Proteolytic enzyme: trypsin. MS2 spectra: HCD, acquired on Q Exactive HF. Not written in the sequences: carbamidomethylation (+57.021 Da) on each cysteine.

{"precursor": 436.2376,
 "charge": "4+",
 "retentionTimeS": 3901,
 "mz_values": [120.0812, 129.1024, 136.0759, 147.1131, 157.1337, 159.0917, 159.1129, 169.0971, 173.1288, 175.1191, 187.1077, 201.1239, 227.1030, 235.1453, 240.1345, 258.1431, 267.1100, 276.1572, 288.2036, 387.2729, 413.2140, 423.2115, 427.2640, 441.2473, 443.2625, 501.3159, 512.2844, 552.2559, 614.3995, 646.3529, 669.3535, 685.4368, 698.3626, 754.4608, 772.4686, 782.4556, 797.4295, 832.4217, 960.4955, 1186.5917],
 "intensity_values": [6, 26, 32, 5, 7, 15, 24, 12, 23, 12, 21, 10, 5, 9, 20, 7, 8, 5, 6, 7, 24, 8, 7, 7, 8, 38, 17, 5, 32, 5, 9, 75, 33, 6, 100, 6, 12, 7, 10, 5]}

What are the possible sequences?
LSLKNPEYVWVHEK
Certainty: 99%

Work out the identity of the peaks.
y1-H2O at 129.1024; imm Y at 136.0759; y1 at 147.1131; imm W at 159.0917; a2 at 173.1288; b2 at 201.1239; y2-H2O at 258.1431; y2 at 276.1572; y3 at 413.2140; internal WVH at 423.2115; internal SLKN at 443.2625; y4 at 512.2844; internal WVHE at 552.2559; y5 at 698.3626; y6 at 797.4295; y7 at 960.4955; y9 at 1186.5917

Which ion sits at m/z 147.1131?
m/z 147.1131 = y1; the last residue (K), charge 1+.

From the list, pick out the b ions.
b2.

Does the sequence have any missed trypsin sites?
missed=1; after K4.